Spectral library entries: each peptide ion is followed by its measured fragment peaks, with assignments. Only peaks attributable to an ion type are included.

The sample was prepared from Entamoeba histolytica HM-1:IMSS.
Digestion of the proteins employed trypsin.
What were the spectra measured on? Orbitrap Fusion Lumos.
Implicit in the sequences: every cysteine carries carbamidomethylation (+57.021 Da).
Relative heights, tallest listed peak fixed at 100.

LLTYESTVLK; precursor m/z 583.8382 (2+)
> {129.102, 45%} [y_1-H2O]
> {130.086, 18%} [y_1-NH3]
> {136.076, 39%} [immonium Y]
> {147.113, 36%} [y_1]
> {173.128, 18%} [int(TV-CO)]
> {199.180, 100%} [a_2]
> {201.123, 20%} [int(TV)]
> {215.139, 20%} [int(LT)]
> {227.175, 39%} [b_2]
> {260.197, 17%} [y_2]
> {547.345, 17%} [y_5]
> {676.387, 34%} [y_6]
> {839.450, 36%} [y_7]
> {940.497, 81%} [y_8]
> {1002.558, 18%} [b_9-H2O]
Confidence in the match: 0.99

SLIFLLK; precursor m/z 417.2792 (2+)
> {120.081, 5%} [immonium F]
> {129.102, 6%} [y_1-H2O]
> {130.086, 3%} [y_1-NH3]
> {147.113, 12%} [y_1]
> {173.128, 100%} [a_2]
> {199.180, 5%} [int(LI-CO)]
> {201.123, 21%} [b_2]
> {227.176, 2%} [int(LI)]
> {233.165, 9%} [int(IF-CO)]
> {242.187, 3%} [y_2-H2O]
> {260.197, 18%} [y_2]
> {261.160, 30%} [int(IF)]
> {373.281, 11%} [y_3]
> {374.244, 21%} [int(LIF)]
> {487.326, 3%} [int(LIFL)]
> {520.349, 22%} [y_4]
> {633.433, 35%} [y_5]
Confidence in the match: 0.95

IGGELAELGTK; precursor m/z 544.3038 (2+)
> {129.102, 25%} [y_1-H2O]
> {130.086, 9%} [y_1-NH3]
> {143.118, 11%} [a_2]
> {147.113, 19%} [y_1]
> {159.077, 4%} [int(GT)]
> {171.113, 27%} [b_2]
> {187.071, 8%} [int(GE)]
> {215.139, 5%} [int(EL-CO)]
> {228.134, 12%} [b_3]
> {243.134, 4%} [int(EL)]
> {244.093, 12%} [int(GGE)]
> {248.161, 4%} [y_2]
> {305.182, 16%} [y_3]
> {329.182, 8%} [a_4]
> {357.177, 12%} [b_4]
> {418.266, 20%} [y_4]
> {547.309, 14%} [y_5]
> {618.346, 36%} [y_6]
> {731.429, 29%} [y_7]
> {860.473, 6%} [y_8]
> {917.492, 30%} [y_9]
> {956.505, 9%} [y_10-H2O]
> {974.515, 100%} [y_10]
Confidence in the match: 0.99

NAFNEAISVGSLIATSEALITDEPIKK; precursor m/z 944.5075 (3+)
> {244.093, 26%} [int(NE)]
> {262.119, 21%} [int(FN)]
> {275.208, 11%} [y_2]
> {315.129, 34%} [int(NEA)]
> {333.156, 58%} [b_3]
> {391.161, 15%} [int(FNE)]
> {462.199, 15%} [int(AFNE)]
> {485.345, 41%} [y_4]
> {559.212, 12%} [b_5-NH3]
> {576.240, 17%} [b_5]
> {596.376, 11%} [y_5-H2O]
> {614.387, 25%} [y_5]
> {630.248, 17%} [b_6-NH3]
> {647.277, 16%} [b_6]
> {729.414, 16%} [y_6]
> {830.462, 47%} [y_7]
> {1036.577, 29%} [y_20 2+]
> {1056.630, 28%} [y_9]
> {1093.118, 14%} [y_21 2+]
> {1127.667, 30%} [y_10]
> {1256.709, 25%} [y_11]
> {1343.741, 44%} [y_12]
> {1444.787, 63%} [y_13]
> {1515.826, 100%} [y_14]
> {1628.910, 46%} [y_15]
> {1886.051, 27%} [y_18]
Confidence in the match: 0.98